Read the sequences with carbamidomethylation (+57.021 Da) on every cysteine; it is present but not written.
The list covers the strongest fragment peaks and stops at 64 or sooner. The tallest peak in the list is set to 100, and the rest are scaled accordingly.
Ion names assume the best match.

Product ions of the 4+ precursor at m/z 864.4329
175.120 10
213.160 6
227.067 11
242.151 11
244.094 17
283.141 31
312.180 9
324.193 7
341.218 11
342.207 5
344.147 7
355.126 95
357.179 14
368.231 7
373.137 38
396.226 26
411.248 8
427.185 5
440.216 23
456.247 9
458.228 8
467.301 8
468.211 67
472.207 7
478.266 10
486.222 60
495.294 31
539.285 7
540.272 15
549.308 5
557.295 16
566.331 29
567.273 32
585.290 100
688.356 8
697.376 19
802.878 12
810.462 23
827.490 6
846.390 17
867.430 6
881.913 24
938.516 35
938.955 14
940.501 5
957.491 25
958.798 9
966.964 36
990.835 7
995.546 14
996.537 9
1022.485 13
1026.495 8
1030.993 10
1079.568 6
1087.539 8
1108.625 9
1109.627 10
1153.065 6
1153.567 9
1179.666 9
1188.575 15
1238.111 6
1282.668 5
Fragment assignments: 175.12 -> y1+ | 213.16 -> int(LV) | 227.07 -> b2-H2O+ | 242.15 -> int(QL) | 244.09 -> int(DQ) | 283.14 -> int(PGQ) | 312.18 -> y2+ | 341.22 -> int(QLV) | 355.13 -> b3-H2O+ | 357.18 -> int(DQL) | 373.14 -> b3+ | 396.23 -> int(PGQL) | 411.25 -> y3+ | 456.25 -> int(DQLV) | 458.23 -> a4+ | 468.21 -> b4-H2O+ | 486.22 -> b4+ | 495.29 -> int(PGQLV) | 557.30 -> a5+ | 566.33 -> int(PGQLVA) | 585.29 -> b5+ | 688.36 -> y5+ | 802.88 -> y13++ | 846.39 -> y14++ | 867.43 -> b8+ | 881.91 -> y15++ | 957.49 -> y26+++ | 966.96 -> y17++ | 1022.49 -> y18-NH3++ | 1026.50 -> y8+ | 1030.99 -> y18++ | 1079.57 -> b10+ | 1087.54 -> y19++ | 1153.07 -> y20++ | 1153.57 -> y20++ 13C | 1188.58 -> y21++ | 1238.11 -> y22++
Assignment: EDQLVPGQLVAMLQGIASGMNYLSNHNYVHR (99%)
Formula: C150H236N44O46S2 | Calculated monoisotopic mass: 3453.6922 Da | Error: +3.0 ppm | Intensity explained: 72% | Species: Homo sapiens | Measured neutral mass: 3453.702 Da

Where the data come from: Organism(s): Homo sapiens. Digestion was done with trypsin. The method of fragmentation was HCD.